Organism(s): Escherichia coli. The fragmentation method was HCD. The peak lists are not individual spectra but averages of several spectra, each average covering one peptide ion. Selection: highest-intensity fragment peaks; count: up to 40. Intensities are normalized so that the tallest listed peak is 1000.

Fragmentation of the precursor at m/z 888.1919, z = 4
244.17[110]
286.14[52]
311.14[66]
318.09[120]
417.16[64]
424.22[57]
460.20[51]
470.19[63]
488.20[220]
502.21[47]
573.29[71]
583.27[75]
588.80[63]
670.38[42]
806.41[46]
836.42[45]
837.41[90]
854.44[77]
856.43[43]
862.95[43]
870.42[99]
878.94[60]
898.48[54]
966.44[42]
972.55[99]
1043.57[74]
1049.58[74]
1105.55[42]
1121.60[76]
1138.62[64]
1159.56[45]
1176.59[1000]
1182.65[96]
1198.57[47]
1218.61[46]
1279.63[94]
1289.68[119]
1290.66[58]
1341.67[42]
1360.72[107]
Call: QQALINGEWLDANN(+0.98)GEAIDVTNPANGDKLGSVPK, 0.30; alternatively QQALIN(+0.98)GEWLDANNGEAIDVTNPANGDKLGSVPK, 0.20; alternatively QQALINGEWLDAN(+0.98)NGEAIDVTNPANGDKLGSVPK, 0.05
Fragment matches, taking the likeliest candidate: 244.17 y2, 311.14 b3-NH3, 424.22 b4-NH3, 806.41 y16++, 836.42 b8-H2O, 837.41 y25+++, 854.44 b8, 862.95 y17++, 898.48 y18++, 1182.65 y12